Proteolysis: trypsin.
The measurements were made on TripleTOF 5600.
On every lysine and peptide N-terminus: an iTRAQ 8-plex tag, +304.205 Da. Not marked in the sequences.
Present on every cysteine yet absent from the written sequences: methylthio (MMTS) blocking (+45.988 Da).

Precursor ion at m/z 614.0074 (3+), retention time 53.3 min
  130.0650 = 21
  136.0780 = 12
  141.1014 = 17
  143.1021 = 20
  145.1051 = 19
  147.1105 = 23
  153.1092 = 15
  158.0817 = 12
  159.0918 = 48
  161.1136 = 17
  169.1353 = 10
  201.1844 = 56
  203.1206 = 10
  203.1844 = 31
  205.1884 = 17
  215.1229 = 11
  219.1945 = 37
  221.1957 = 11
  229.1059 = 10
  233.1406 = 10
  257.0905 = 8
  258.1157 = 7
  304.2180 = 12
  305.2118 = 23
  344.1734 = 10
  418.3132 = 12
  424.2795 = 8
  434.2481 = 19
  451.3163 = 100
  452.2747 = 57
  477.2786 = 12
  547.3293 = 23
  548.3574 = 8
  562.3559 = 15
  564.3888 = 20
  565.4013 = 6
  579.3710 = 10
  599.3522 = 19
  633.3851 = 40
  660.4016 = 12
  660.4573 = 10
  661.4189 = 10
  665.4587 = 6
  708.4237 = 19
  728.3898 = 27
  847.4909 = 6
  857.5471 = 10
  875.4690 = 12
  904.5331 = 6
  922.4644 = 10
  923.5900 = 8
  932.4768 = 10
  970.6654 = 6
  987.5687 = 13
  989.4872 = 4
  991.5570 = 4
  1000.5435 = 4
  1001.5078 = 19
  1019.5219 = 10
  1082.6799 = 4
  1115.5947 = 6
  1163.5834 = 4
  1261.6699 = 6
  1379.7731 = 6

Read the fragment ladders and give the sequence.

The neutral mass is 1839.000 Da for the 3+ precursor at m/z 614.0074.

y ions: C-terminus first, starting mass water plus a proton (19.018):
y1 451.3163: +432.2985 = K(+304.21)
y2 579.3710: +128.0547 = Q
y3 708.4237: +129.0527 = E
Between the last y ion and the whole peptide (MH+): 1131.58 = a gap, left open

b ions in order from the N-terminus, measured from a proton (1.007):
b1 452.2747: +451.2674 = F with the terminal +304.21
b2 599.3522: +147.0775 = F
b3 728.3898: +129.0376 = E
b4 875.4690: +147.0792 = F
b5 932.4768: +57.0078 = G
b6 1019.5219: +87.0451 = S

From b 1019.5219, y 708.4237 and the neutral mass: 113.07 = L/I

Result: FFEFGSLEQK, 1839.003 Da (calculated). The steps do not tell L from I, so the letters chosen there are not shown by the ladders.

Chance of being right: 99%
Ion assignments: 451.3163 is y1 | 452.2747 is b1 | 728.3898 is b3 | 305.2118 is tag ion | 599.3522 is b2 | 708.4237 is y3 | 1001.5078 is b6-H2O | 562.3559 is y2-NH3 | 875.4690 is b4 | 579.3710 is y2 | 932.4768 is b5 | 1019.5219 is b6 | 424.2795 is a1